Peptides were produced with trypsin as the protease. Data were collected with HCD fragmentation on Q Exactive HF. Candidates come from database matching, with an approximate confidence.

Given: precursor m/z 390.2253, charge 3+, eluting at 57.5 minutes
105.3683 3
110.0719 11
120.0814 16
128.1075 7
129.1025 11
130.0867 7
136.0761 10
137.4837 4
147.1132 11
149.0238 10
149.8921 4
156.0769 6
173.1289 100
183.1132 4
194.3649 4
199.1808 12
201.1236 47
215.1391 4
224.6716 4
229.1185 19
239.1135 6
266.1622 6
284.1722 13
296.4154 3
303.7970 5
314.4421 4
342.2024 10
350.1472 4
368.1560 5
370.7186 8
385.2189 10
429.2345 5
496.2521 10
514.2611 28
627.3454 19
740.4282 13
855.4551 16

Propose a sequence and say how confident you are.
SLLDLIETHK [99%]

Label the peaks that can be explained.
173.13  a2
201.12  b2
514.26  y4
229.12  internal-LD
627.35  y5
855.46  y7
284.17  y2
740.43  y6
147.11  y1
110.07  imm H
129.10  y1-H2O
385.22  y3
496.25  y4-H2O
342.20  internal-LLD
370.72  y6++
130.09  y1-NH3
266.16  y2-H2O
239.11  internal-TH
368.16  internal-ETH
429.23  b4
350.15  internal-ETH-H2O
183.11  b2-H2O

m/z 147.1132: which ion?
You are looking at y1 at m/z 147.1132, which corresponds to the last residue (K), charge 1+.

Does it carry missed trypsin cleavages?
None.

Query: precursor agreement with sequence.
The mass error is +3.5 ppm, as the calculated m/z is 390.2239.